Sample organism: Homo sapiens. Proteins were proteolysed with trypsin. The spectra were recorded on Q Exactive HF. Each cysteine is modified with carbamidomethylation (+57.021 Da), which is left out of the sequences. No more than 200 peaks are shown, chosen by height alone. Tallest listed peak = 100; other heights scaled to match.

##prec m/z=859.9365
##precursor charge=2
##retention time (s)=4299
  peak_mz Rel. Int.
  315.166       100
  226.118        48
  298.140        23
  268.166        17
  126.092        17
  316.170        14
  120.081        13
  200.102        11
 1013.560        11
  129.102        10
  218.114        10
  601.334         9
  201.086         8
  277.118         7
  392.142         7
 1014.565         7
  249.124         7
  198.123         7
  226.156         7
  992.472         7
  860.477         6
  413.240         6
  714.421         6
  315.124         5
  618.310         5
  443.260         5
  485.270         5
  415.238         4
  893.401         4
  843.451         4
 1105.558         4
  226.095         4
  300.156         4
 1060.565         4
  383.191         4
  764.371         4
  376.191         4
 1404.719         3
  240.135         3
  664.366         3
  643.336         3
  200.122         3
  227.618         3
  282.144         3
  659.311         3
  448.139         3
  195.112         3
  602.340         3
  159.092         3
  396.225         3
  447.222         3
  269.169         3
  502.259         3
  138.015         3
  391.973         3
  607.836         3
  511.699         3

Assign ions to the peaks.
y_2 +QA at 218.11 | y_3 +P at 315.17 | y_4 +K[+42.0106] at 485.27 | y_11^2 at 664.37 | b_2 +FE at 277.12 | b_3 +D at 392.14 | b_6 +PKF at 764.37 | b_7 +E at 893.40 | b_8 +V at 992.47 | b_9 +I at 1105.56 | b_11 +EK[+42.0106] at 1404.72 | y_2-H2O at 200.10 | y_2-NH3 at 201.09 | y_3-NH3 at 298.14 | a_2 at 249.12 | int PQ-CO at 198.12 | int PQ at 226.12 | int PK at 226.16 | int K[+42.0106]P at 268.17 | int EK[+42.0106]-H2O at 282.14 | int EK[+42.0106] at 300.16 | int K[+42.0106]PQ at 396.23 | int IEK[+42.0106] at 413.24 | int PKFEV at 601.33 | int PKFEVI at 714.42 | immonium F at 120.08 | immonium K(ac)-NH3 at 126.09 | int K[+42.0106]P isotope at 269.17 | y_3 isotope at 316.17 | int PKFEV isotope at 602.34

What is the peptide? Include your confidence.
FEDPKFEVIEK[+42.0106]PQA, probability 99%

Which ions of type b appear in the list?
b2, b3, b6, b7, b8, b9 and b11.

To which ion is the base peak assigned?
Ion y_3 is the peak at m/z 315.166: the last 3 residues (PQA), charge 1+.